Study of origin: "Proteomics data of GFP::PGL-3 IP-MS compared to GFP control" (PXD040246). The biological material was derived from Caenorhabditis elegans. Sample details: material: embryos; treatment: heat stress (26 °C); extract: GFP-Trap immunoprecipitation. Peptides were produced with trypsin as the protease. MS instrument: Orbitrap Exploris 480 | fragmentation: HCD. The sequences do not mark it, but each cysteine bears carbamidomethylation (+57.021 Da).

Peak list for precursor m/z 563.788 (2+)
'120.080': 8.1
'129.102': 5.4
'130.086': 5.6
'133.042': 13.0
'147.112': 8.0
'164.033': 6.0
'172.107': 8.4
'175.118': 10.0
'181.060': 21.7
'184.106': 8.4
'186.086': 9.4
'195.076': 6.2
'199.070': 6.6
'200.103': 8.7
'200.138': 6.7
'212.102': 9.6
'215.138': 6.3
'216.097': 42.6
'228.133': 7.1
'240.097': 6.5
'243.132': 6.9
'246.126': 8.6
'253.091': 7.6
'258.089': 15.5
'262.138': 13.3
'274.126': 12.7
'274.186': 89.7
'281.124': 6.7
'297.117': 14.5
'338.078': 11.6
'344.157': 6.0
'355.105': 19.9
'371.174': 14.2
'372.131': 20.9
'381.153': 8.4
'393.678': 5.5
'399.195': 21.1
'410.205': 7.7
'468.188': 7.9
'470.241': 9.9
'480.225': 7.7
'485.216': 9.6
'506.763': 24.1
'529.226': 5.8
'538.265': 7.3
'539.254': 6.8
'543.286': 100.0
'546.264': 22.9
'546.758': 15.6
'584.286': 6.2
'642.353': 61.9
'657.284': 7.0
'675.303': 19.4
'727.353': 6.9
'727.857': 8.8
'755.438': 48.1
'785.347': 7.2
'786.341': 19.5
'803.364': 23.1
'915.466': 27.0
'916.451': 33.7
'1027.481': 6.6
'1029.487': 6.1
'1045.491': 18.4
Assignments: 175.12 = y1; 274.19 = y2; 543.29 = y5; 642.35 = y6; 755.44 = y7; 915.47 = y8; 506.76 = y9^2; 212.10 = b2; 372.13 = b3; 485.22 = b4; 584.29 = b5; 195.08 = b2-NH3; 355.11 = b3-NH3; 468.19 = b4-NH3; 184.11 = a2; 258.09 = internal PC; 371.17 = internal PCI; 470.24 = internal PCIV; 133.04 = imm(C(cam))
Ranking:
  NPCIVPGDVR, confident
Elemental formula: C47H79N15O15S
Calculated monoisotopic mass: 1125.5601 Da
Bonds covered: 7 of 9
Observed mass: 1125.561 Da
Residues the ladder does not order: P6-D8